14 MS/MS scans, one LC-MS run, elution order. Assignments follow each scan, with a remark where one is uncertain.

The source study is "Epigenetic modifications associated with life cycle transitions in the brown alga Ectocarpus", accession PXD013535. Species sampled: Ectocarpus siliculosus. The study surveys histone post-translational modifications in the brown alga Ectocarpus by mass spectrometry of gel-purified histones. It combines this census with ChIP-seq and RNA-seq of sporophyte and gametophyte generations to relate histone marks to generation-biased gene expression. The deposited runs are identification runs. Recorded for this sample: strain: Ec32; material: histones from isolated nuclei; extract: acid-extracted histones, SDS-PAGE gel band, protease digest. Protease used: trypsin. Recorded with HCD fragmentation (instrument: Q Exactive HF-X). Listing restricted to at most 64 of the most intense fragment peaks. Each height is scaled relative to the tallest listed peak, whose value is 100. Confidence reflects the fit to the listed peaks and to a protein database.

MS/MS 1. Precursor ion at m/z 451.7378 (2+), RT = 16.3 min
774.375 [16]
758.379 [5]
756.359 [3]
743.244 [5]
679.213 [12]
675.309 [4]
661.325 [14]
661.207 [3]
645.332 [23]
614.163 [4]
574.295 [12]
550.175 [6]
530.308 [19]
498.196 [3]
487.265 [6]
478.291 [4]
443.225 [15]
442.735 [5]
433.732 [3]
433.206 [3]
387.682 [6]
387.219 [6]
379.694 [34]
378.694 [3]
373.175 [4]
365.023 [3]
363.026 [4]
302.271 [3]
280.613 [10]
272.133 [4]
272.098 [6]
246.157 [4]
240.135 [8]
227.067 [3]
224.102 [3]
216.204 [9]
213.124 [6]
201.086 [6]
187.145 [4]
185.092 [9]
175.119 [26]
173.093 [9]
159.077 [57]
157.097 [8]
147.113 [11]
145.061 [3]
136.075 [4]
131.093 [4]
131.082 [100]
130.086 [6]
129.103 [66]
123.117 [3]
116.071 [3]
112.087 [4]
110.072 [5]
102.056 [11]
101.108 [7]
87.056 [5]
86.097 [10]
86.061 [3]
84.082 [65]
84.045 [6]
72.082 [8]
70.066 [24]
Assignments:
175.119: y1 +R
530.308: y5
645.332: y6 +D
774.375: y7 +E
373.175: b3 +KED
272.133: y2-NH3
756.359: y7-H2O
240.135: b2-H2O
101.108: a1
442.735: precursor-H2O²⁺
443.225: precursor-NH3²⁺
84.045: immonium E-H2O
84.082: immonium K-NH3
86.097: immonium L/I
87.056: immonium N
102.056: immonium E
112.087: immonium R-NH3
Likeliest peptide: KEDGAINR
Match confidence: 0.85
Alternatives: anything else (confidence 0.15)
Stretches of unproven order: G4-N7
Another precursor seems to contribute: GSPSSGGPTR [z=2] - b2 145.061, y5 487.265, y6 574.295, y7 661.325, y8 758.379

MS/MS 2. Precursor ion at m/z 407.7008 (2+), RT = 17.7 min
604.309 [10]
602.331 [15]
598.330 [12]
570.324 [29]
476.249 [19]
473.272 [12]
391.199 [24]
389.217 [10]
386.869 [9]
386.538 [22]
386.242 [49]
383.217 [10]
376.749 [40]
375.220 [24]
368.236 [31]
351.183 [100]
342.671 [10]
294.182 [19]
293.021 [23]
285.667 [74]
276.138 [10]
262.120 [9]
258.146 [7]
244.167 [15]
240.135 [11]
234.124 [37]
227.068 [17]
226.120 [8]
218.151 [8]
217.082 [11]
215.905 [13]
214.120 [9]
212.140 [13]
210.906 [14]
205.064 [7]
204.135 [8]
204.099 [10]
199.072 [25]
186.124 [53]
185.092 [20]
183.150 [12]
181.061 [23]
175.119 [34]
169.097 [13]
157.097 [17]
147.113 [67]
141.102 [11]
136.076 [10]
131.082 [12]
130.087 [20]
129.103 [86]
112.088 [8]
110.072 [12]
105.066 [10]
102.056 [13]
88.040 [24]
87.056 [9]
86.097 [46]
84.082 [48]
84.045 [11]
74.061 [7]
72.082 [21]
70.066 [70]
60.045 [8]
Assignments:
147.113: y1 +K
218.151: y2 +A
386.242: y4 +PA
473.272: y5 +S
570.324: y6 +P
285.667: y6²⁺
129.103: y1-H2O
130.087: y1-NH3
227.068: b2-H2O
102.056: a1
217.082: a2
240.135: internal PAA
60.045: immonium S
70.066: immonium P
84.045: immonium E-H2O
84.082: immonium K-NH3
88.040: immonium D
Likeliest peptide: EDPSPAAK
Match confidence: 0.85
Alternatives: anything else (confidence 0.15)
Stretches of unproven order: E1-D2, P5-A6

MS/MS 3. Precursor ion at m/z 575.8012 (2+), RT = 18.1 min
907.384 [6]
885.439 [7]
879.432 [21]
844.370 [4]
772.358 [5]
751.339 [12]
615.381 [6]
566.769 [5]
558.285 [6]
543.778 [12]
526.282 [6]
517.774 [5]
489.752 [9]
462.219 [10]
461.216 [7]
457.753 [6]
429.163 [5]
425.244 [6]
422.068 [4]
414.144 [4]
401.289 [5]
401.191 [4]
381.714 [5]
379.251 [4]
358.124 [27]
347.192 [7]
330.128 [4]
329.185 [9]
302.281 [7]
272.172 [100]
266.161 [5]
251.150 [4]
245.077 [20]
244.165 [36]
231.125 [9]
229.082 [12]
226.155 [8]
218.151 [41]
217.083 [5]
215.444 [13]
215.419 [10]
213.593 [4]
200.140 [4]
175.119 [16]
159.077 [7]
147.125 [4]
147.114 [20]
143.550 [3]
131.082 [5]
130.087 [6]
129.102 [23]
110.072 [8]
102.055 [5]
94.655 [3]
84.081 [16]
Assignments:
175.119: y1 +R
272.172: y2 +P
772.358: y7
885.439: y8 +L
266.161: b2 +KH
347.192: b6²⁺
879.432: b8 +AD
84.081: immonium K-NH3
102.055: immonium E
110.072: immonium H
Likeliest peptide: KHLEANADPR
Match confidence: 0.65
Alternatives: anything else (confidence 0.35)

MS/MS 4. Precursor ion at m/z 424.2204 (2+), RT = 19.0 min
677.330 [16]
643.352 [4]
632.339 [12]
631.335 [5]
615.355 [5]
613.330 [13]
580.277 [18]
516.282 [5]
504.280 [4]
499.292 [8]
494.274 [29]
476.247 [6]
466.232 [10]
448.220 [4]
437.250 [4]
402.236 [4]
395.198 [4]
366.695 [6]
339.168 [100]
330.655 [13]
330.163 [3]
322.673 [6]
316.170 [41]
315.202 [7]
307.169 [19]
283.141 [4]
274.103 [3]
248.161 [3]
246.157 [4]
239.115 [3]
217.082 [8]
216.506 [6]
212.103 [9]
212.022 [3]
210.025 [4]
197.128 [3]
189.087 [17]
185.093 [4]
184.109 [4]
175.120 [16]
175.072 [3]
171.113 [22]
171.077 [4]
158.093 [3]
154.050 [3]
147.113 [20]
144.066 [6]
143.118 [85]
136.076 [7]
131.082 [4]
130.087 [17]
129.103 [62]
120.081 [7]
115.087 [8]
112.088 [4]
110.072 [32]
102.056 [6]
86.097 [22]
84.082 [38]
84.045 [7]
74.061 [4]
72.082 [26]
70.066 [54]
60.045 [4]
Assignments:
147.113: y1 +K
248.161: y2 +T
395.198: y3 +M[Oxidation]
466.232: y4 +A
580.277: y5 +N
677.330: y6 +P
339.168: y6²⁺
171.113: b2 +AV
129.103: y1-H2O
130.087: y1-NH3
448.220: y4-H2O
516.282: y5-CH4SO
613.330: y6-CH4SO
307.169: y6-CH4SO²⁺
330.163: y6-H2O²⁺
330.655: y6-NH3²⁺
143.118: a2
184.109: internal PN-CO
197.128: internal VP
212.103: internal PN
283.141: internal PNA
70.066: immonium P
72.082: immonium V
74.061: immonium T
84.082: immonium K-NH3
Likeliest peptide: AVPNAM[Oxidation]TK
Match confidence: 0.95
Stretches of unproven order: A1-V2
Another precursor seems to contribute: RGISASAKPSPAK [z=3] - y3 315.202, y4 402.236, y5 499.292, b7 643.352

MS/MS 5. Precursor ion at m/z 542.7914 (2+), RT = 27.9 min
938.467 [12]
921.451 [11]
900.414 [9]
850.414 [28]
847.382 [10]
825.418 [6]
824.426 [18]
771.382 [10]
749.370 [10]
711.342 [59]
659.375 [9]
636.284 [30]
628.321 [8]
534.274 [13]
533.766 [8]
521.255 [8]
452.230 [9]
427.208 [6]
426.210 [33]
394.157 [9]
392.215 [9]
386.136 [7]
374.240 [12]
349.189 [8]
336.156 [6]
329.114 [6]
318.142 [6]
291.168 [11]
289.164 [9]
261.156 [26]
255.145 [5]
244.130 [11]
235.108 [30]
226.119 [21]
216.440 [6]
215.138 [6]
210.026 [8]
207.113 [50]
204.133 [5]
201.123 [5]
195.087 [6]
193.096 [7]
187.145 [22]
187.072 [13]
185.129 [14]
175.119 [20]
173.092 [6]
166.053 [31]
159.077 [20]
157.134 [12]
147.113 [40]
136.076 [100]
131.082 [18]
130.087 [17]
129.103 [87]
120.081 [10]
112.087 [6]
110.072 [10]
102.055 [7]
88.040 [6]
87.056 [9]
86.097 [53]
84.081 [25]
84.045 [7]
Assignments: none
Likeliest peptide: not identified

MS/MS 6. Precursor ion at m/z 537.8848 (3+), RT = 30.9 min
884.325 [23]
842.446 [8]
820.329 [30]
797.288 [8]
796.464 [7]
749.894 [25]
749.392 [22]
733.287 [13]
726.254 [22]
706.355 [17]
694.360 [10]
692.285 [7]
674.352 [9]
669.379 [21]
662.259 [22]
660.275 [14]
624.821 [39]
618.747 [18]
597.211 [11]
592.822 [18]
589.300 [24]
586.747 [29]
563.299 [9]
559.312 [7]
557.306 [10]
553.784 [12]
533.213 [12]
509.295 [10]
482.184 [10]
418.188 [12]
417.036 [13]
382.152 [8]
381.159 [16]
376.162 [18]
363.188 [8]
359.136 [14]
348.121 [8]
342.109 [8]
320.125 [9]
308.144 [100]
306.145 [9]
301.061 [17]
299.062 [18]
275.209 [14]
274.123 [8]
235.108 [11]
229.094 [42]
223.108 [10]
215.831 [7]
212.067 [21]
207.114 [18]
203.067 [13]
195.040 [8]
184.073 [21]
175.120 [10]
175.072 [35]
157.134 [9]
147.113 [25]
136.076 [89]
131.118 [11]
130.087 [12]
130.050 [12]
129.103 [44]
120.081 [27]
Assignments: none
Likeliest peptide: unknown

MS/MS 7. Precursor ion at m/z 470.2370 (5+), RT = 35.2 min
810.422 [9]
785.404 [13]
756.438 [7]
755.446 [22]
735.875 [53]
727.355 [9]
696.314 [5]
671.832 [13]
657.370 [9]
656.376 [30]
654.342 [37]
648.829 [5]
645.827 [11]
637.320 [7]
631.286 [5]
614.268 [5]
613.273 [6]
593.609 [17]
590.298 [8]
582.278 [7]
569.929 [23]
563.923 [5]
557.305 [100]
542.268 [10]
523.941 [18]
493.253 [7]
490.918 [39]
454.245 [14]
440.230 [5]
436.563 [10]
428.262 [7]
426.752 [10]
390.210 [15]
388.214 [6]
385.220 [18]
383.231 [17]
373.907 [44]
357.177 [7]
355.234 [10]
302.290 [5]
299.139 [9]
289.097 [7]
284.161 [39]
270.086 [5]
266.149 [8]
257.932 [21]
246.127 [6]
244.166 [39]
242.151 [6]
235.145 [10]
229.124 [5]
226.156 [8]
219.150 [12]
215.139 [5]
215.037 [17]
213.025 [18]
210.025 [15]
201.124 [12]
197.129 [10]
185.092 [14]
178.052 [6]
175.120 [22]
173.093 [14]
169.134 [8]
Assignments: none
Likeliest peptide: no confident match

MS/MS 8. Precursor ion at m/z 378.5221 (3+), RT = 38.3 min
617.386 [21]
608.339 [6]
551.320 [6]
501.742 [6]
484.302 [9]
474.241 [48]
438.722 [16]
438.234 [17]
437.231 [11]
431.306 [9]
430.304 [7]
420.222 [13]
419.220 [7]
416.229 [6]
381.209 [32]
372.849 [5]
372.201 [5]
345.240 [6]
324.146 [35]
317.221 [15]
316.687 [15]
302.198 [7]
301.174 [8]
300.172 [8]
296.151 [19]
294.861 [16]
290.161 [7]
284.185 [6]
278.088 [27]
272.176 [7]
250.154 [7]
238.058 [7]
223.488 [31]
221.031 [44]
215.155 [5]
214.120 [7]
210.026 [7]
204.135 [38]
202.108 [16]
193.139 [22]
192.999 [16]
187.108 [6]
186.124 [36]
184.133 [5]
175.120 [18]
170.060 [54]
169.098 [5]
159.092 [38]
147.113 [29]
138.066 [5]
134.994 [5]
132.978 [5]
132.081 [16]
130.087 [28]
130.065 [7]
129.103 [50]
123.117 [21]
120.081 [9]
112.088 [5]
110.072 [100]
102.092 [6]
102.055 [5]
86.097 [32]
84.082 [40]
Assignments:
175.120: y1 +R
316.687: y5²⁺
381.209: y6²⁺ +E
438.722: y7²⁺ +D
474.241: y8²⁺ +A
484.302: y4-NH3
372.201: y6-H2O²⁺
372.849: precursor-NH3³⁺
86.097: immonium L/I
102.055: immonium E
112.088: immonium R-NH3
159.092: immonium W
Likeliest peptide: WADEMGLRR
Match confidence: 0.95
Stretches of unproven order: M5-R8

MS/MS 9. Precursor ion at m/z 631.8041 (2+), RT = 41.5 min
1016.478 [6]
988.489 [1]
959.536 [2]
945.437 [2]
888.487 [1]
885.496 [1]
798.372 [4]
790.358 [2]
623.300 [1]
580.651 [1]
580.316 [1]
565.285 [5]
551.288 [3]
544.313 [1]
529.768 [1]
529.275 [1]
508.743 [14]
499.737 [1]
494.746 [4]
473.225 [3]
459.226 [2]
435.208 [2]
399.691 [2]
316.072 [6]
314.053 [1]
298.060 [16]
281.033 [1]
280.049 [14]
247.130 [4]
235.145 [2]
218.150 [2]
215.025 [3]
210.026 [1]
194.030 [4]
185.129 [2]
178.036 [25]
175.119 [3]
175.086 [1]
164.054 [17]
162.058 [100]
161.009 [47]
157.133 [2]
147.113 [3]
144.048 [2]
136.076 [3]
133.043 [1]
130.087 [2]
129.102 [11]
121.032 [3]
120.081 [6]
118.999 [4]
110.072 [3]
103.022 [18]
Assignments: none
Likeliest peptide: no confident match

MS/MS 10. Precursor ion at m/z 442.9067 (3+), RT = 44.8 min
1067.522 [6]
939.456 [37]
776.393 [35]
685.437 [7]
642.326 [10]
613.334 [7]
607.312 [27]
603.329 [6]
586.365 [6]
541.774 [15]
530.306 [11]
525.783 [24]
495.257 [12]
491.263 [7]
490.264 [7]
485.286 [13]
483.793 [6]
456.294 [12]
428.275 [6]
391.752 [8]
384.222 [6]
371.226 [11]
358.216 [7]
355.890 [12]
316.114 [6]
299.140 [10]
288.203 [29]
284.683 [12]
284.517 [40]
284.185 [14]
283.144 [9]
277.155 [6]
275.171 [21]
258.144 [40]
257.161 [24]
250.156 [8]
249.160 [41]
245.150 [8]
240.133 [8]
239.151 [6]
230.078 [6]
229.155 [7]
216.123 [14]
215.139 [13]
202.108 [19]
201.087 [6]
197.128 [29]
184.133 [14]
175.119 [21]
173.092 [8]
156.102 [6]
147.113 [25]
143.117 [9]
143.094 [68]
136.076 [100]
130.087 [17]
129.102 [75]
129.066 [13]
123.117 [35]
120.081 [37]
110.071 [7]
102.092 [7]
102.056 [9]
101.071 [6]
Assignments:
147.113: y1 +K
275.171: y2 +Q
525.783: y8²⁺
607.312: y9²⁺ +Y
277.155: b2 +IY
129.102: y1-H2O
130.087: y1-NH3
257.161: y2-H2O
258.144: y2-NH3
249.160: a2
101.071: immonium Q
136.076: immonium Y
Likeliest peptide: IYYIRDLDQK
Match confidence: 0.85
Alternatives: anything else (confidence 0.15)
Stretches of unproven order: Y3-D8

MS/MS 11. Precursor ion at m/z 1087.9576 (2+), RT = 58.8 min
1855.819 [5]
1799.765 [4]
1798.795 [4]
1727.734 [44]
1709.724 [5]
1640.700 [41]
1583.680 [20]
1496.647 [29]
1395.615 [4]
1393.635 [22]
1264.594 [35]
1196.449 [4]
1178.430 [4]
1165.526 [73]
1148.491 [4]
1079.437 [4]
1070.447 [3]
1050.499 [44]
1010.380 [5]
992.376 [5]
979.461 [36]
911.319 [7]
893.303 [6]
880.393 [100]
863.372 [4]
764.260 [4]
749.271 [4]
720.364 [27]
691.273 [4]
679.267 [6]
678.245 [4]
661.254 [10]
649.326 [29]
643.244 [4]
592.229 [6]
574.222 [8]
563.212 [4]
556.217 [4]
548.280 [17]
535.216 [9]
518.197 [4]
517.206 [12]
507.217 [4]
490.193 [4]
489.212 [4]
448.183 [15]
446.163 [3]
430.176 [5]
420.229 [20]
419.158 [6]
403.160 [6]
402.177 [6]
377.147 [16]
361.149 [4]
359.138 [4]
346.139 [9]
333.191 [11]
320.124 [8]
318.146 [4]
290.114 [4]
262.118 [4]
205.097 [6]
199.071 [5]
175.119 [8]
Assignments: none
Likeliest peptide: no reliable match

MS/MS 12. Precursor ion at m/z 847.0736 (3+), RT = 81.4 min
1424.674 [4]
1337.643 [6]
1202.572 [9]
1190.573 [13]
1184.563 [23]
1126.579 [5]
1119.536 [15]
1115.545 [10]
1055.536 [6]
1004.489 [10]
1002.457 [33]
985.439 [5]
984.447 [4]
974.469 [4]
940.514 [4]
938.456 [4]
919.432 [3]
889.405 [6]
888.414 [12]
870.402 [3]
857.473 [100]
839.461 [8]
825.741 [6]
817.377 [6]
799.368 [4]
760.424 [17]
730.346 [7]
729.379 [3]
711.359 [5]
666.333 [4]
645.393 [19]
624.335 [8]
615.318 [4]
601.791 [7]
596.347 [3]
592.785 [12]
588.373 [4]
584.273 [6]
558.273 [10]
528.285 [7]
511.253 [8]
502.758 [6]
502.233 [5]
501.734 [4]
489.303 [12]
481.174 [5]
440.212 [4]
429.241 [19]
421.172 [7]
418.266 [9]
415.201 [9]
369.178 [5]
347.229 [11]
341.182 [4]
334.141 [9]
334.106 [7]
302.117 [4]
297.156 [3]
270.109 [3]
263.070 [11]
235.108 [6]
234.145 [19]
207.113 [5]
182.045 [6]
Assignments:
1337.643: y14
1424.674: y15 +S
729.379: b7
1115.545: b12
558.273: b12²⁺
1202.572: b13 +S
601.791: b13²⁺
1184.563: b13-H2O
592.785: b13-H2O²⁺
730.346: b16-H2O²⁺
817.377: b18-H2O²⁺
888.414: b20-H2O²⁺
Likeliest peptide: LESVSGRGSGQGSTSSSSAAASGGVWR[Methyl]
Match confidence: 0.45
Alternatives: anything else (confidence 0.55)

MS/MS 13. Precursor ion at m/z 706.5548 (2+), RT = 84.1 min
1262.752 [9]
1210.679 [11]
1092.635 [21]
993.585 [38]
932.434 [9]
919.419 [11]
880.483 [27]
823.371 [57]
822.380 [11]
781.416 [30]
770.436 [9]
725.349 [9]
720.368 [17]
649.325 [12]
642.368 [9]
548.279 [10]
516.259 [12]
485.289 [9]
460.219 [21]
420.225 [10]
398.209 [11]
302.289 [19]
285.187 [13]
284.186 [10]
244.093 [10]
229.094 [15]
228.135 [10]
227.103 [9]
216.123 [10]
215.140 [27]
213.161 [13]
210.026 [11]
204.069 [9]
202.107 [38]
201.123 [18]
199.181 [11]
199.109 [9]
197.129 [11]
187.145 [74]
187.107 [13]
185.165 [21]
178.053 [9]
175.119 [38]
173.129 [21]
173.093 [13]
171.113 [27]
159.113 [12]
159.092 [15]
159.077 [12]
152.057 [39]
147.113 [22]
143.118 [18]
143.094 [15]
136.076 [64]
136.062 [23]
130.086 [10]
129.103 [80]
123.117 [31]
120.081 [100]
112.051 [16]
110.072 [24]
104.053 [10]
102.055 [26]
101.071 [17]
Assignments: none
Likeliest peptide: unidentified

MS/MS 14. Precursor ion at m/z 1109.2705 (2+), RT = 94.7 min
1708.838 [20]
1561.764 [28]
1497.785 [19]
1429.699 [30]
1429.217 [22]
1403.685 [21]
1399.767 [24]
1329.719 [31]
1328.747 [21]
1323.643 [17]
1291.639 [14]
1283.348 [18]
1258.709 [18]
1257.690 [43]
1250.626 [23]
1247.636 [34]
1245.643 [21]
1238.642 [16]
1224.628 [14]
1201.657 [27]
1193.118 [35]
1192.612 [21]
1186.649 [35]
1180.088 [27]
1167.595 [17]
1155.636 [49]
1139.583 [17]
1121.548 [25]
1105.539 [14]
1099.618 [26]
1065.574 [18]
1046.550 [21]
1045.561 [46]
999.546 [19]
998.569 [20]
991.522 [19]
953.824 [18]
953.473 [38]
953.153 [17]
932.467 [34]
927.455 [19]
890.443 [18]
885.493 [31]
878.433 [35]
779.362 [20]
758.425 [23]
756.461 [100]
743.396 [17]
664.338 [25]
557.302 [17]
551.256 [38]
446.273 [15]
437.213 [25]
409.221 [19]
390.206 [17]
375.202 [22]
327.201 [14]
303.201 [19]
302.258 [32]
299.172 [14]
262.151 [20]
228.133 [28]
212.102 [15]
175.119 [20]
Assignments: none
Likeliest peptide: unknown